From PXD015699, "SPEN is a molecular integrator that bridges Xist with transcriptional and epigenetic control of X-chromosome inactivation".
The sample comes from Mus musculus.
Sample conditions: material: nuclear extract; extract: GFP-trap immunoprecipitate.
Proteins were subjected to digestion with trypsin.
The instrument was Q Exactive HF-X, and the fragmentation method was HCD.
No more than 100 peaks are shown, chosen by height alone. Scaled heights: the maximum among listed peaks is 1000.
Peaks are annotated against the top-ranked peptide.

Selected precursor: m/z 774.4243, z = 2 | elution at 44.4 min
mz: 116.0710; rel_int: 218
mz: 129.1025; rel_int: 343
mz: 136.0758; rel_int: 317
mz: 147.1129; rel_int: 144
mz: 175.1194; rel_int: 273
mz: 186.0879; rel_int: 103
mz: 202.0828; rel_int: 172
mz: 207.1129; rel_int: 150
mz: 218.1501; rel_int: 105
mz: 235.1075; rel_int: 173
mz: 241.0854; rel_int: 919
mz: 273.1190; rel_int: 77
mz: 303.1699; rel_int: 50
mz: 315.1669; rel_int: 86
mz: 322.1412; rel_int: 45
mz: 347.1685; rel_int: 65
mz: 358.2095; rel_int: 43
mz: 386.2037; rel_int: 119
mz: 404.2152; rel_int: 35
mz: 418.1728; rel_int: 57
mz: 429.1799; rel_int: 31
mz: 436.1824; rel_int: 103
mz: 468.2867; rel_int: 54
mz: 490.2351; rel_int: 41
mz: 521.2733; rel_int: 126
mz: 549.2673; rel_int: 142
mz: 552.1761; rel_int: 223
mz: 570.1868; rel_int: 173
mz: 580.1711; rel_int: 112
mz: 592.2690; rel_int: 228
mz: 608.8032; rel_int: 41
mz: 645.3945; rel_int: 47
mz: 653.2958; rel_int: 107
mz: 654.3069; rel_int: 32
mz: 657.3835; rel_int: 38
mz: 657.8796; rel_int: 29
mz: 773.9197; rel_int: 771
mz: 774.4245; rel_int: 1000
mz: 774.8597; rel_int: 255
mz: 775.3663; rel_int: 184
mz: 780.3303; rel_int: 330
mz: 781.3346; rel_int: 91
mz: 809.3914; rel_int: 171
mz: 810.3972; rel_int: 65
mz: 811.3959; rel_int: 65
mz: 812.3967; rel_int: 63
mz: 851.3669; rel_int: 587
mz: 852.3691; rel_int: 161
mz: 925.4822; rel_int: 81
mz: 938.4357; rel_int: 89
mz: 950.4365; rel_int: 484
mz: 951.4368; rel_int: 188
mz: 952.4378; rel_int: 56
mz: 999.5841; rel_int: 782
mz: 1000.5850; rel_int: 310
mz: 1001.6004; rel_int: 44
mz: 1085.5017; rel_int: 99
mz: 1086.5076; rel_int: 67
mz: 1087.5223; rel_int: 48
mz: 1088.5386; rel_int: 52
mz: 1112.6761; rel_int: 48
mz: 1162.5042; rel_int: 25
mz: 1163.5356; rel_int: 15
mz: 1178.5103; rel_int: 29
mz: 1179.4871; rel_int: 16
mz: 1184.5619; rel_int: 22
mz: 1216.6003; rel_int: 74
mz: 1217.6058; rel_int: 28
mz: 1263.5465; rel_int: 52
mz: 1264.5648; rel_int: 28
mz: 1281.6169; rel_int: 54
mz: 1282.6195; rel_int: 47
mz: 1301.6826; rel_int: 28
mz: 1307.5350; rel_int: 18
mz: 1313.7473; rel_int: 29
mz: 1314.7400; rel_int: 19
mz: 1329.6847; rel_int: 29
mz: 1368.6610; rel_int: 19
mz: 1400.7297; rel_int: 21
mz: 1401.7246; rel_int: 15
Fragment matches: 129.1025 y1-18 | 136.0758 immonium Y | 147.1129 y1 | 207.1129 a2 | 235.1075 b2 | 273.1190 int ASN | 315.1669 int SNL | 322.1412 b3 | 386.2037 y3-18 | 404.2152 y3 | 418.1728 b4-18 | 436.1824 b4 | 521.2733 a5 | 549.2673 b5 | 645.3945 y5 | 657.3835 y12^2 | 657.8796 y12^2 isotope | 774.4245 precursor^2 | 999.5841 y9 | 1000.5850 y9 isotope | 1112.6761 y10 | 1313.7473 y12 | 1314.7400 y12 isotope
Possible sequences:
1. YASNLPGSLLKEQK, probability 0.99
Elemental formula: C69H114N18O22 | Monoisotopic mass: 1546.8355 Da | From protein: Lysine-specific demethylase 2B (Kdm2b, Q6P1G2) | Location: 712-725 | Species: Mus musculus | Precursor neutral mass: 1546.834 Da
Probable co-eluting peptide: GQTTGKGPPQSPVFEGVYNNSR, 3+, precursor 774.05. Ions: 175.1194 y1 | 186.0879 b2 | 490.2351 y4 | 809.3914 y7 | 938.4357 y8 | 1085.5017 y9 | 1281.6169 y11 | 1368.6610 y12